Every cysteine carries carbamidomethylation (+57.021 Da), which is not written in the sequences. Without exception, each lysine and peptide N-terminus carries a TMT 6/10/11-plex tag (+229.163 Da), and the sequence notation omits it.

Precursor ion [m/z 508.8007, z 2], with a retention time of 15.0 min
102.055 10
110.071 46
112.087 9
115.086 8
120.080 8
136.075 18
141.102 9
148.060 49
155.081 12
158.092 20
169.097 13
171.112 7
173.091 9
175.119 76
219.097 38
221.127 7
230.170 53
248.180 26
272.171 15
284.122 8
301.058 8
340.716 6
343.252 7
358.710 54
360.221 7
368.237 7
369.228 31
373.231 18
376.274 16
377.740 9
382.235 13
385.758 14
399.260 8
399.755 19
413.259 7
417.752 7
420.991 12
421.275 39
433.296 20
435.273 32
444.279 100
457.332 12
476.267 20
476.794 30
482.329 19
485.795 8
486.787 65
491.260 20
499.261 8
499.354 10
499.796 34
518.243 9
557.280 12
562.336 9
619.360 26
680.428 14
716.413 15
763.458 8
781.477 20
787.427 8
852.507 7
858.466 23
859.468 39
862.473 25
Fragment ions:
102.06: Imm-E
112.09: Imm-R-NH3
148.06: y1+
219.10: y2+
230.17: cleaved tag
340.72: b4-NH3++
343.25: b1+
399.76: b5++
435.27: b6++
482.33: b2-NH3+
499.35: b2+
499.80: precursor-H2O++
518.24: y5+
680.43: b4-NH3+
781.48: b5-NH3+
852.51: b6-NH3+
Putative IDs:
1) LRPTTAE, 0.90
Theoretical neutral mass: 1015.5865 Da
Bond coverage: 4 of 6
Taxon: Oceanidesulfovibrio marinus

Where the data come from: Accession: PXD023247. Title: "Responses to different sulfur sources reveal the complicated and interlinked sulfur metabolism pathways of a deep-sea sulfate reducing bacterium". The sample analysed here came from Oceanidesulfovibrio marinus. Experimental condition: run type: fraction series; strain: CS1; material: cells. The protein sample was treated with trypsin for digestion. Note that the data were acquired on Q Exactive Plus with HCD fragmentation.